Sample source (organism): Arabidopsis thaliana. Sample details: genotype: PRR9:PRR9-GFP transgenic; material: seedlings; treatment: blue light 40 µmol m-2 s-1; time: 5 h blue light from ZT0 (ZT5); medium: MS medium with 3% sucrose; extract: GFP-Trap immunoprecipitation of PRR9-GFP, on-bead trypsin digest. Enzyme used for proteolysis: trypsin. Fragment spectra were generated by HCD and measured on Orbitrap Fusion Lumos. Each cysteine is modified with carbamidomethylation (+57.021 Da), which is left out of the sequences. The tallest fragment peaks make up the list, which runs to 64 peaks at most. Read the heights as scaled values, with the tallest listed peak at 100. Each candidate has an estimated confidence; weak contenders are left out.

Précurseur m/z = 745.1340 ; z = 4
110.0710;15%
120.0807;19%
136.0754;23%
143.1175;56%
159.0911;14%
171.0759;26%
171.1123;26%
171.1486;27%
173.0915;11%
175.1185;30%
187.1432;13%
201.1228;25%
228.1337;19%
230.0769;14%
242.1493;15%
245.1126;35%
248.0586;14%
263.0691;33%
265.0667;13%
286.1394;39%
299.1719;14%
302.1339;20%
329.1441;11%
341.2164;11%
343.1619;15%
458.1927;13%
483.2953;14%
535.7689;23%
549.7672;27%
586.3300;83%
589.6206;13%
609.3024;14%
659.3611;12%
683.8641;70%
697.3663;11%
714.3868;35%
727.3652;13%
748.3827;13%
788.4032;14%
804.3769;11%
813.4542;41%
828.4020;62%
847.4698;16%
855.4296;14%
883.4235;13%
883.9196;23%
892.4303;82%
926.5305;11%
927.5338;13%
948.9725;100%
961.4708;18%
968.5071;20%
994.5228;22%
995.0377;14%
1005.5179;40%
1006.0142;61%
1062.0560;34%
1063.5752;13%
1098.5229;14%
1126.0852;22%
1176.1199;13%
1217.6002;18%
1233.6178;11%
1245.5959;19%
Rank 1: GLDINDVQLIIQCEPPREVEAYIHR [0.99]
Mods: only the fixed ones; Monoisotopic mass: 2976.5127 Da; Precursor mass error: -2.0 ppm; Share of listed intensity explained: 54%; Bonds covered: 13 of 24; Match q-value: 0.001; Precursor neutral mass: 2976.507 Da
Annotation:
mz,ion
110.0710,Imm-H
136.0754,Imm-Y
143.1175,a2
171.1123,b2
175.1185,y1
228.1337,internal IN
230.0769,internal ND
242.1493,internal QL
286.1394,b3
329.1441,internal NDV
341.2164,internal VQL
343.1619,internal DIN
659.3611,y5
683.8641,y11++
727.3652,b7
748.3827,y12++
788.4032,y6
828.4020,y13++
883.4235,y14-H2O++
883.9196,y14-NH3++
892.4303,y14++
948.9725,y15++
968.5071,b9
1005.5179,y16++
1006.0142,y16++ M+1
1062.0560,y17++
1063.5752,b10-H2O
1126.0852,y18++